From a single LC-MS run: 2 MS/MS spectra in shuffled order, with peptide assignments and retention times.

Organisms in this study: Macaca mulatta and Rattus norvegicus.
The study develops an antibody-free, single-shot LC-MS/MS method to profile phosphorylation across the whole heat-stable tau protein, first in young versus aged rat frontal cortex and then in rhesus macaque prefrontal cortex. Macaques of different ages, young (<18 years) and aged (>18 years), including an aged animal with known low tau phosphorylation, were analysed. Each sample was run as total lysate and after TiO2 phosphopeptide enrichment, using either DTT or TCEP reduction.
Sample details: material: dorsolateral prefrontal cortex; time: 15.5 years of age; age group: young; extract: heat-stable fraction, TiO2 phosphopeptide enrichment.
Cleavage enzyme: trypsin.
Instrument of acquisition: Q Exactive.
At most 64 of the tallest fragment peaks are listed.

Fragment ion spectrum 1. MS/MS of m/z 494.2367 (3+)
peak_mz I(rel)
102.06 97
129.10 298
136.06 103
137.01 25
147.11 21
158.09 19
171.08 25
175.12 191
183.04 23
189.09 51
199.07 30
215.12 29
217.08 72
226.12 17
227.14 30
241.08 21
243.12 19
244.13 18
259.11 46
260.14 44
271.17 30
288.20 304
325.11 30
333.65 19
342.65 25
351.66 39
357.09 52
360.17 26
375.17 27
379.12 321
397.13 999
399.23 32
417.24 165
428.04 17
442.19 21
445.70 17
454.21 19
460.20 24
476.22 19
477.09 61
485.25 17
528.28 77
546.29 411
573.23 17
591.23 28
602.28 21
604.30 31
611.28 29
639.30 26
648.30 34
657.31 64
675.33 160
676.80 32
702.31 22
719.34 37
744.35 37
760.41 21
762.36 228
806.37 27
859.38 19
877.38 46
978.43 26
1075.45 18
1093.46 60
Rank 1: KMKDTDSEEEIR
Assignment confidence: very high, 99%
Peak identities:
ion	m/z
y4	546.29
y2	288.20
y6	762.36
y1	175.12
y3	417.24
y5	675.33
imm E	102.06
y4-H2O	528.28
DT internal	217.08
y5-H2O	657.31
y9	1093.46
DT-CO internal	189.09
y7	877.38
b2	260.14
b6-NH3++	351.66
b6	719.34
y6-H2O	744.35
y11++	676.80
y3-H2O	399.23
b5	604.30
y2-NH3	271.17
DT-H2O internal	199.07
y10++	611.28
b7	806.37
MKD internal	375.17
y8	978.43
b6++	360.17
KDTD internal	460.20
b6-NH3	702.31
y10-H2O++	602.28
y1-NH3	158.09
b2-NH3	243.12
y7-H2O	859.38
MKDT internal	476.22
y9-H2O	1075.45
KD internal	244.13
b4-H2O	485.25
RT: 90.1 min

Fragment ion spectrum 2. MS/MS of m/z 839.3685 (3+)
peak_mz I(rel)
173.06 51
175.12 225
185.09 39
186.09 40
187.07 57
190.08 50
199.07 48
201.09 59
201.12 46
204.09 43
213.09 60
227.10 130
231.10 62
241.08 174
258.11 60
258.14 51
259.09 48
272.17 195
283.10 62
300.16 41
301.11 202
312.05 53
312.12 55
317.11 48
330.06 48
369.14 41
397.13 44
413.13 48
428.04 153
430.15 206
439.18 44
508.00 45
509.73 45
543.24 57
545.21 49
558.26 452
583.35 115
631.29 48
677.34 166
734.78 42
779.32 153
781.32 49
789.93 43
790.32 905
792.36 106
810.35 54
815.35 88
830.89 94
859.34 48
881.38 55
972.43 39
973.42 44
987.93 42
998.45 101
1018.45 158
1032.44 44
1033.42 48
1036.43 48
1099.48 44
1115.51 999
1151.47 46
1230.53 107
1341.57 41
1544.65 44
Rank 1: DGQELSNDLDAQDPPEDMKQDR
Assignment confidence: very high, 99%
Peak identities:
ion	m/z
y9	1115.51
y9++	558.26
y1	175.12
b4	430.15
b3	301.11
y5	677.34
y8	1018.45
PE internal	227.10
y10	1230.53
y6	792.36
b3-H2O	283.10
DP internal	213.09
QE internal	258.11
b5	543.24
DA internal	187.07
b2	173.06
b4-NH3	413.13
b8	859.34
SND internal	317.11
LS internal	201.12
y8++	509.73
y13	1544.65
b9 13C	973.42
DPPE internal	439.18
y19-H2O++	1099.48
y11-NH3	1341.57
LDA internal	300.16
GQ internal	186.09
b9	972.43
DP-CO internal	185.09
RT: 90.0 min